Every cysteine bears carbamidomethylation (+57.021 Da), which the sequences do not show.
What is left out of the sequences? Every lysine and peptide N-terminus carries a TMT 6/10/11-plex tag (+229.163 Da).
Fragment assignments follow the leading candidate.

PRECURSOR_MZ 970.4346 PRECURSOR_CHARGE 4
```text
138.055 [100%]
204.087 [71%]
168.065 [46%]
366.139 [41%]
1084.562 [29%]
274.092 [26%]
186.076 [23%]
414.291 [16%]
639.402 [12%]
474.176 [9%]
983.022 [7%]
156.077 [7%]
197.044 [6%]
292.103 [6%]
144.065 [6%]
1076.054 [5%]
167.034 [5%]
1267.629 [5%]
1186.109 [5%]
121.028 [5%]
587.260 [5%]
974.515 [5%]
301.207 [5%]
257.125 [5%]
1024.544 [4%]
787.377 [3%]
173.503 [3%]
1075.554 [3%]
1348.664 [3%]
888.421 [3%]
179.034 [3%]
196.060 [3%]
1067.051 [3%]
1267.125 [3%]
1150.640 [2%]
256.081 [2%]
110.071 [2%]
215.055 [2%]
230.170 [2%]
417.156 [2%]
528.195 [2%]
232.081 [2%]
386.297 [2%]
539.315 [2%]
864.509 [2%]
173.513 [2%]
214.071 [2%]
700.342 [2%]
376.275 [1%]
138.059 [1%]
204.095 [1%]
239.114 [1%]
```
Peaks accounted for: immonium H (110.071), HexNAc fragment oxonium (138.055), HexNAc fragment oxonium (144.065), y1 (156.077), HexNAc-2H2O oxonium (168.065), HexNAc-H2O oxonium (186.076), HexNAc oxonium (204.087), intact tag (230.170), y2-18 (239.114), y2 (257.125), NeuAc-H2O oxonium (274.092), NeuAc oxonium (292.103), b1 (301.207), HexHexNAc oxonium (366.139), a2 (386.297), b2 (414.291), y3 (417.156), y4 (474.176), Hex2HexNAc oxonium (528.195), y5 (587.260), b4 (639.402), y6 (700.342), y7 (787.377), b6 (864.509), y8 (888.421), Y0^2+ (983.022), Y1^2+ (1084.562), Y2^2+ (1186.109), Y3^2+ (1267.125), Y3^2+ iso1 (1267.629)
Match: ALPQPQN(HexNAc4Hex5NeuAc1)VTSLLGCTH
Match confidence: 0.90
Lower-ranked matches: none found
PTMs: an N-glycan of composition HexNAc4Hex5NeuAc1 on N7; Elemental formula: C155[13C]4H261N28[15N]O79S; Monoisotopic mass: 3877.7123 Da; Intensity explained: 87%; Cleavages seen: 12 of 15; Protein: Hemopexin (HPX, P02790); Species: Homo sapiens; Precursor neutral mass: 3877.709 Da; Order not fixed by the main ion series: P3-Q4, P5-Q6, N7-V8

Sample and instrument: Organism: Homo sapiens. Phosphoproteomic comparison of non-functioning pituitary neuroendocrine tumours grouped as non-invasive/non-recurrent, invasive and recurrent, aiming to find phosphorylation markers of recurrence after surgery. Tumour lysates were pooled per subgroup, TMT 4-plex labelled, combined, fractionated into 12 fractions and each fraction run in duplicate. Conditions of this sample: material: pituitary tumour tissue; clinical group: non-functioning pituitary tumour; extract: TiO2 phosphopeptide enrichment; tmt channels: non-invasive/non-recurrent (126), invasive (127, 129), recurrent (130); fraction: bRPLC fraction 7. Proteolysis was carried out with trypsin. Spectra from LTQ Orbitrap, fragmentation method HCD.